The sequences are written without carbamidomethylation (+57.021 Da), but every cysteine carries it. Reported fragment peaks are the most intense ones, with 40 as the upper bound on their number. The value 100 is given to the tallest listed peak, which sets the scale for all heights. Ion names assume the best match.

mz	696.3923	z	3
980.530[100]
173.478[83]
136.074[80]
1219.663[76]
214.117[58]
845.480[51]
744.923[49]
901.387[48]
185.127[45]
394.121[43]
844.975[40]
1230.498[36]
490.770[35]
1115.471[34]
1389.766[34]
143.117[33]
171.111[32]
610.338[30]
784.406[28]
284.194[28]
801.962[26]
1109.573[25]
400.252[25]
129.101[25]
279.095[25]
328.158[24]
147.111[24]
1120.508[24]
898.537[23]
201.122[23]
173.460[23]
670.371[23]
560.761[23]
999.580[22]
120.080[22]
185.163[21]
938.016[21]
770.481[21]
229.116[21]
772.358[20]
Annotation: imm(Y) at 136.07, y11 at 1219.66, b2 at 214.12, y16 2+ isotope at 845.48, y14 2+ at 744.92, y16 2+ at 844.98, y13 at 1389.77, y11 2+ at 610.34, y4 at 400.25, y1-H2O at 129.10, b3 at 328.16, y1 at 147.11, y8 at 898.54, y9 at 999.58, y7 at 770.48
Best match: VNNASLVGIGYTQTLRPGVK, probability 99%
Calculated mass: 2086.1535 Da | Precursor mass error: +0.8 ppm | Bonds covered: 11 of 19 | Neutral mass: 2086.155 Da | Stretches of unproven order: V1-N2, S5-L6, G8-I9, G10-Y11, T14-R16, P17-V19

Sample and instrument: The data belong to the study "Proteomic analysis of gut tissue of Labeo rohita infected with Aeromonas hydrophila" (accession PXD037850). Organism of origin: Labeo rohita. Experimental condition: material: intestine tissue; treatment: vehicle (PBS injection); time: 48 hours post infection. Proteolysis was carried out with trypsin. How were the spectra acquired? On Orbitrap Fusion, using HCD.